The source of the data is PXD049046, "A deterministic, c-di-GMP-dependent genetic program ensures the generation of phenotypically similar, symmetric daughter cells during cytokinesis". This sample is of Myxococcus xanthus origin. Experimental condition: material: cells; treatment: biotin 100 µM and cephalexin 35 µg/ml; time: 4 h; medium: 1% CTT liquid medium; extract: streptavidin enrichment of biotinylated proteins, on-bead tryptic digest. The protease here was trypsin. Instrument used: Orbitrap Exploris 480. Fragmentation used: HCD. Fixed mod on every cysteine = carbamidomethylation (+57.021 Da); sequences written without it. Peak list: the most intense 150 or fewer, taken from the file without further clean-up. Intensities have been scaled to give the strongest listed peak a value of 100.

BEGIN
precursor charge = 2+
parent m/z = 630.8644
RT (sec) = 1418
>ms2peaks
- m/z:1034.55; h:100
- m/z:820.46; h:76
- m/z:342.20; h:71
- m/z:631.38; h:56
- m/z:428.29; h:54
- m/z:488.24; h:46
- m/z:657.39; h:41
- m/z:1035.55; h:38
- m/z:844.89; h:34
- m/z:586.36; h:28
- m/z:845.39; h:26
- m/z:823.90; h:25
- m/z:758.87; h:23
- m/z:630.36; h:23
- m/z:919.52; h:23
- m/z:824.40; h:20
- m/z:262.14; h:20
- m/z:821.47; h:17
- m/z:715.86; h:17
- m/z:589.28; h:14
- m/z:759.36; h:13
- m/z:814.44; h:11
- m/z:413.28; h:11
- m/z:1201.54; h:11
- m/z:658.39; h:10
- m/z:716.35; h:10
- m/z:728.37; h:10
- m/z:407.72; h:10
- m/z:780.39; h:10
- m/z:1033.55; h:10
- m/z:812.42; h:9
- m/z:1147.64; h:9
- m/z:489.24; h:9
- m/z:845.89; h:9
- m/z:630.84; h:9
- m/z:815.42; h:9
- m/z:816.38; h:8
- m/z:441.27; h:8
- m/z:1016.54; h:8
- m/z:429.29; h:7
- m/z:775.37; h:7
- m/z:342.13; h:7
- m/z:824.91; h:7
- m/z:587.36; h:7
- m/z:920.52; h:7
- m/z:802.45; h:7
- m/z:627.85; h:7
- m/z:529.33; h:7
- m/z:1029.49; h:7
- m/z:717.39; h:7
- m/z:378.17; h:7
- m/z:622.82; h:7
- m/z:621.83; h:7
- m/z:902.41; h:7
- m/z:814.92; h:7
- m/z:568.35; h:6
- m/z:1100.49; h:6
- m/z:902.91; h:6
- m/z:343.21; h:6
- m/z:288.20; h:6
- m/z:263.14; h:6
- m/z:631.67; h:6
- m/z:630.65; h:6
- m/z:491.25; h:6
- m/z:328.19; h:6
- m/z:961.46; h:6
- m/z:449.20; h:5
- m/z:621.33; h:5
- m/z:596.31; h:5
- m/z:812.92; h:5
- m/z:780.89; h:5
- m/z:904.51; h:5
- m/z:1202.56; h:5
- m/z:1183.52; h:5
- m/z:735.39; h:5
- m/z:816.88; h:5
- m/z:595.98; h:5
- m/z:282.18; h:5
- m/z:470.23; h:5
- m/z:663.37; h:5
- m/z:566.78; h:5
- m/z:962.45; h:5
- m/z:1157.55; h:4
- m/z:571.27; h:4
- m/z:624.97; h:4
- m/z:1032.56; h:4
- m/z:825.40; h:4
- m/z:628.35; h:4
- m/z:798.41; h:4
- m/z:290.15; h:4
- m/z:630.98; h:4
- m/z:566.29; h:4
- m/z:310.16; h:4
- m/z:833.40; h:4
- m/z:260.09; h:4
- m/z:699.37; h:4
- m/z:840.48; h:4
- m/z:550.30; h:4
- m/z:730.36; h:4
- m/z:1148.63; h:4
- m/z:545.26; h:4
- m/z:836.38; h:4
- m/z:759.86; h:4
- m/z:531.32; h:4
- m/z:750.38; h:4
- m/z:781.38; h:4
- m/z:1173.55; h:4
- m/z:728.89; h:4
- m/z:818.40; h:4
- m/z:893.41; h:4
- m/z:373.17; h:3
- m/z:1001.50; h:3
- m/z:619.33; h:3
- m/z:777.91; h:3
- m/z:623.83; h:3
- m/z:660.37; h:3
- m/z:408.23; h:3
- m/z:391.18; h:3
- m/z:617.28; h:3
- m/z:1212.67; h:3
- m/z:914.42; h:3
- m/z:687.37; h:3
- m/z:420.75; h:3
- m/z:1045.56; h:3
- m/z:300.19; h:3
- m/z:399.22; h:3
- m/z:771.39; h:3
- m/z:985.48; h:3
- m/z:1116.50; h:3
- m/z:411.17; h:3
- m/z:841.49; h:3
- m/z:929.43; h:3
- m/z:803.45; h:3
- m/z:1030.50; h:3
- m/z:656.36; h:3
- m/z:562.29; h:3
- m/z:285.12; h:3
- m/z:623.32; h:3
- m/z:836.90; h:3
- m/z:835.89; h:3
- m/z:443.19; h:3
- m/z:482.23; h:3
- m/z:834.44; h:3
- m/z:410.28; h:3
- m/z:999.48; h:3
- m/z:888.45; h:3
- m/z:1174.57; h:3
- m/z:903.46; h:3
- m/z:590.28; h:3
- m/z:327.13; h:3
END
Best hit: IIDVYAGTPLAK
Est. probability: 99%
Modifications: none; Formula: C59H97N13O17; Calculated monoisotopic mass: 1259.7125 Da; Error: +1.4 ppm; Cleavages seen: 8 of 11; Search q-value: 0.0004; Protein's organism: Myxococcus xanthus; Precursor neutral mass: 1259.714 Da; Residues whose order the peaks leave open: P9-K12
Peak identities: 282.18 is int PLA; 328.19 is int IDV; 342.20 is b3; 343.21 is b3 iso1; 378.17 is int DVY; 428.29 is y4; 429.29 is y4 iso1; 441.27 is b4; 449.20 is int DVYA; 491.25 is int IDVY; 529.33 is y5; 568.35 is y6-H2O; 586.36 is y6; 587.36 is y6 iso1; 657.39 is y7; 658.39 is y7 iso1; 802.45 is y8-H2O; 803.45 is y8-H2O iso1; 815.42 is b8-H2O; 820.46 is y8; 821.47 is y8 iso1; 919.52 is y9; 920.52 is y9 iso1; 1016.54 is y10-H2O; 1034.55 is y10; 1035.55 is y10 iso1; 1147.64 is y11